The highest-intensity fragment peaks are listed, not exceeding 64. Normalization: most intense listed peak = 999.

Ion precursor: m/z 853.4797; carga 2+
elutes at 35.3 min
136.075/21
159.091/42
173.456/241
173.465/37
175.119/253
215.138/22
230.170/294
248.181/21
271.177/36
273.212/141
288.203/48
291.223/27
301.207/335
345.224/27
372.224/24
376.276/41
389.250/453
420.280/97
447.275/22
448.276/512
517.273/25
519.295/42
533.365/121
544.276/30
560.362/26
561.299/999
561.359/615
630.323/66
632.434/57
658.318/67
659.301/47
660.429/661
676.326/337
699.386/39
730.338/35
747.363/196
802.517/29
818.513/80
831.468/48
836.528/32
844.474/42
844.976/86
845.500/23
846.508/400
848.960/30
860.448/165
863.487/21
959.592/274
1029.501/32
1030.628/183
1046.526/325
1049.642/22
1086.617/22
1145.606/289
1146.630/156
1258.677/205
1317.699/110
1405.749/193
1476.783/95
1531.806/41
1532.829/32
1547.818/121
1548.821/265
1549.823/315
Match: [+229.1629]-AFIVWLAN[+0.9840]GDTLR
Match confidence: 0.99
Mass error: +2.7 ppm
Matched intensity: 77%
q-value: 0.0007
Species: Homo sapiens
Neutral mass: 1704.945 Da
Marked peaks:
136.075/21 "unknown"
159.091/42 "immonium W"
173.456/241 "unknown"
173.465/37 "unknown"
175.119/253 "y1+"
215.138/22 "internal TL"
230.170/294 "cleaved tag"
248.181/21 "unknown"
271.177/36 "y2-NH3+"
273.212/141 "a1+"
288.203/48 "y2+"
291.223/27 "unknown"
301.207/335 "b1+"
345.224/27 "unknown"
372.224/24 "y3-NH3+"
376.276/41 "unknown"
389.250/453 "y3+"
420.280/97 "a2+"
447.275/22 "unknown"
448.276/512 "b2+"
517.273/25 "unknown"
519.295/42 "unknown"
533.365/121 "a3+"
544.276/30 "y5-NH3+"
560.362/26 "unknown"
561.299/999 "y5+"
561.359/615 "b3+"
630.323/66 "unknown"
632.434/57 "a4+"
658.318/67 "y6-H2O+"
659.301/47 "y6-NH3+"
660.429/661 "b4+"
676.326/337 "y6+"
699.386/39 "unknown"
730.338/35 "y7-NH3+"
747.363/196 "y7+"
802.517/29 "unknown"
818.513/80 "a5+"
831.468/48 "unknown"
836.528/32 "unknown"
844.474/42 "p-H2O++"
844.976/86 "unknown"
845.500/23 "unknown"
846.508/400 "b5+"
848.960/30 "unknown"
860.448/165 "y8+"
863.487/21 "unknown"
959.592/274 "b6+"
1029.501/32 "y9-NH3+"
1030.628/183 "b7+"
1046.526/325 "y9+"
1049.642/22 "unknown"
1086.617/22 "unknown"
1145.606/289 "unknown"
1146.630/156 "unknown"
1258.677/205 "y11+"
1317.699/110 "b10+"
1405.749/193 "y12+"
1476.783/95 "unknown"
1531.806/41 "unknown"
1532.829/32 "unknown"
1547.818/121 "unknown"
1548.821/265 "unknown"
1549.823/315 "unknown"

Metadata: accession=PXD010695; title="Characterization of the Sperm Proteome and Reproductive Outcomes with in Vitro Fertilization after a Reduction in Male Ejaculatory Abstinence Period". Species of origin: Homo sapiens. Experimental condition: material: sperm from semen; clinical group: normal. Cleavage enzyme: trypsin. Setup: Orbitrap Fusion, HCD.